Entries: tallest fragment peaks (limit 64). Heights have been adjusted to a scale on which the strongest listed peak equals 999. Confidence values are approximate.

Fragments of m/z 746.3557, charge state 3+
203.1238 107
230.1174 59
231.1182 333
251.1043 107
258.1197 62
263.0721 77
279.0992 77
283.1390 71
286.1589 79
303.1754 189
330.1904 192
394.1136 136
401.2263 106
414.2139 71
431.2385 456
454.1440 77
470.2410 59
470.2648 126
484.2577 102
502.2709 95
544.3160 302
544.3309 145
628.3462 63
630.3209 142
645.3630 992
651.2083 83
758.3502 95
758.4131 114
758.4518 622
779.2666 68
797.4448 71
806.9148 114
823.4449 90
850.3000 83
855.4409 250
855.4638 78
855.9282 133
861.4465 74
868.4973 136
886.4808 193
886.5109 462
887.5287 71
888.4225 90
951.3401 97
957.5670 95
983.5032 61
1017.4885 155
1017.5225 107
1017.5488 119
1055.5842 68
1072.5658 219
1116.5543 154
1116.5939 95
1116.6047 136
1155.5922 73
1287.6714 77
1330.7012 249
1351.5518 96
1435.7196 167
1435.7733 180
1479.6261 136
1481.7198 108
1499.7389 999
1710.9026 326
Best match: VMVATQQEMM(+15.99)DAQLTLQQR
How sure: about even, 55%
Other possibilities: VMVATQQEM(+15.99)MDAQLTLQQR (about even, 40%)
Taxon: Mus musculus
Annotation (top candidate): y5+ (645.36), y6+ (758.45), y7+ (886.51), y3+ (431.24), b2+ (231.12), y4+ (544.32), y9+ (1072.57), b3+ (330.19), y2+ (303.18), b6+ (630.32), y7-H2O+ (868.50), b13+ (1479.63), y8-H2O++ (470.26), a2+ (203.12), b4+ (401.23), b5-H2O+ (484.26), b12+ (1351.55), b5+ (502.27), y3-NH3+ (414.21), y5-NH3+ (628.35)

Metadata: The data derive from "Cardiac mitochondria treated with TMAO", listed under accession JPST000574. Sample organism: Mus musculus. Protein cleavage by trypsin. Data acquired on TripleTOF 5600.